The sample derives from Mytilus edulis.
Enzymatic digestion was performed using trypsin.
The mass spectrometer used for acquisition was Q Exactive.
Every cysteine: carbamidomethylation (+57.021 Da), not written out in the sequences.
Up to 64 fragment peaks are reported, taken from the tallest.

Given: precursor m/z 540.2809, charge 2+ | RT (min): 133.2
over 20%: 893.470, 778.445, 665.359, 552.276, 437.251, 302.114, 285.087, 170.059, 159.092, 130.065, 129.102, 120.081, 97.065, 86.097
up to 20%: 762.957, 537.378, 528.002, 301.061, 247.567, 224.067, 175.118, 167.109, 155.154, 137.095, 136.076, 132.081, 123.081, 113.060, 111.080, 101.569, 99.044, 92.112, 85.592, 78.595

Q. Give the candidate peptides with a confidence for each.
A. WDLLDYVR
Conf.: very strong, 99%

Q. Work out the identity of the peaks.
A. 86.097 immonium L/I | 136.076 immonium Y | 159.092 immonium W | 175.118 y1 | 302.114 b2 | 437.251 y3 | 552.276 y4 | 665.359 y5 | 778.445 y6 | 893.470 y7